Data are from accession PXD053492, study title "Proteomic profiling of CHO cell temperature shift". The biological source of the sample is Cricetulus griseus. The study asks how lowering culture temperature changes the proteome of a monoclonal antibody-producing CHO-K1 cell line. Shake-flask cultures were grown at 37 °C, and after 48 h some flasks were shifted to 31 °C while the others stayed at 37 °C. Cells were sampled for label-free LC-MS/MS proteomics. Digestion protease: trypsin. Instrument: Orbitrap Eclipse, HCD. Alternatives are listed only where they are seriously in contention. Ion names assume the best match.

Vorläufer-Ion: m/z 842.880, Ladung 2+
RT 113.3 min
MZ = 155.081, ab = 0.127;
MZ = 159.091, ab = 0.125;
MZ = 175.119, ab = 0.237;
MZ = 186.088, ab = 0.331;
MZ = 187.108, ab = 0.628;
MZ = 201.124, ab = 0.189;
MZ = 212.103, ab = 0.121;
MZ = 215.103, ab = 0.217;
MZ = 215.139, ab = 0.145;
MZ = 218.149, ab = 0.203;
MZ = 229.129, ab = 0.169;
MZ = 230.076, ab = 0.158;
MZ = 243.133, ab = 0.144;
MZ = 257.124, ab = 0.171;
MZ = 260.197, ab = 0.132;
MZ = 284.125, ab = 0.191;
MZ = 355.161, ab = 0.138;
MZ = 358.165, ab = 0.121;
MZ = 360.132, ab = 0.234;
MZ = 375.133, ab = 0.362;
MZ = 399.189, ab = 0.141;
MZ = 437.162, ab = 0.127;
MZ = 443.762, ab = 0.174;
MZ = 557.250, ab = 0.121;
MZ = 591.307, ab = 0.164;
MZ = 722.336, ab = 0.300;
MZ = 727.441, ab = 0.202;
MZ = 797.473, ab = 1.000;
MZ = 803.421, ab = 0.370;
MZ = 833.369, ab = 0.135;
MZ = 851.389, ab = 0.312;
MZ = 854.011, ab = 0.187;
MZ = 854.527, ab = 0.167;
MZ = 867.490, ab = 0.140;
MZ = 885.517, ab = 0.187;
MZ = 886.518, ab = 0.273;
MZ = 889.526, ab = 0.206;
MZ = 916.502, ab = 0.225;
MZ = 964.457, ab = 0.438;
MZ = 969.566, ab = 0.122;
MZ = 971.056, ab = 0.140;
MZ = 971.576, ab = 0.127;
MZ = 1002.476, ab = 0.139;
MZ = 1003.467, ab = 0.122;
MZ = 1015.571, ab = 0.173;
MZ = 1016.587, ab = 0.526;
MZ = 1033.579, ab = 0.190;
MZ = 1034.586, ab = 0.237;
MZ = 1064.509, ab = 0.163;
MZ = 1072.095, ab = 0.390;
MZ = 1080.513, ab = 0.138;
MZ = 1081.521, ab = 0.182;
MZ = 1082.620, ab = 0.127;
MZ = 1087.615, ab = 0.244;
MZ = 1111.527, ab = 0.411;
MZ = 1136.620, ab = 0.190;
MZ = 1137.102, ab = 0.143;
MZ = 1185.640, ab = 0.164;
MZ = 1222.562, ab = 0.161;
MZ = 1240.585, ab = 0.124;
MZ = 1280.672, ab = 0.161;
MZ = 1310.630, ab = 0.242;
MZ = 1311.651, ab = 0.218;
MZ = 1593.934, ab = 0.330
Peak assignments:
* 187.108 = a2
* 215.103 = b2
* 260.197 = y2
* 360.132 = internal C(+57.02)AQ
* 375.133 = b3
* 591.307 = y5
* 722.336 = y6
* 833.369 = y7-H2O
* 851.389 = y7
* 964.457 = y8
* 1111.527 = y9
* 1222.562 = y10-NH3
* 1310.630 = y11
Possible sequences:
#1 DVC(+57.02)AQFLEMTDDKL (0.99)
Formula: C71H113N17O26S2
Intensity explained: 26%
Bonds covered: 8 of 13
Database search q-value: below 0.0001
Neutral mass: 1683.745 Da